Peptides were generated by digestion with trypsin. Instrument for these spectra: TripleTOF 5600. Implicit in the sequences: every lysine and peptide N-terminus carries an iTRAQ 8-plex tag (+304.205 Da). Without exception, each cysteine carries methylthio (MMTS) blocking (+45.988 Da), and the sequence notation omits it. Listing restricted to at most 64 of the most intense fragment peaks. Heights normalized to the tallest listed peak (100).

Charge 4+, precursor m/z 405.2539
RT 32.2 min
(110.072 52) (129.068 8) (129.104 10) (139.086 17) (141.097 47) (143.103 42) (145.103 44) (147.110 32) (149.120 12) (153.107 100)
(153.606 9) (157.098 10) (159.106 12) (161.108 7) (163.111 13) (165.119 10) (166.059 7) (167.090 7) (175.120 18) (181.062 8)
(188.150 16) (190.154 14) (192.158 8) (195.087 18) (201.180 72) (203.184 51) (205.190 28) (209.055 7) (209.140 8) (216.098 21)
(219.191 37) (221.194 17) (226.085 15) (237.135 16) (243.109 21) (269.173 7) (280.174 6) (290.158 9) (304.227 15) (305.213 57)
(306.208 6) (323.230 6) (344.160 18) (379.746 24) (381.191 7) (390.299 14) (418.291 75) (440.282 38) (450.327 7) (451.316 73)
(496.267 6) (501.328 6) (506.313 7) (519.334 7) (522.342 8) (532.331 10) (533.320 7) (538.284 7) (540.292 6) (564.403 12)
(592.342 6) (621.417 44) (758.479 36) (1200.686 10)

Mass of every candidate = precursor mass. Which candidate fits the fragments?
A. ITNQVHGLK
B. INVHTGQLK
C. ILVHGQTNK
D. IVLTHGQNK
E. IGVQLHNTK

ITNQVHGLK, candidate A.

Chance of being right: 0.98
Assignments:
immonium H: 110.072
intact tag: 305.213
y4(2+): 379.746
a1: 390.299
b1: 418.291
y1: 451.316
b2-H2O: 501.328
b2: 519.334
y2: 564.403
y8-NH3(2+): 592.342
y3: 621.417
y4: 758.479
y8: 1200.686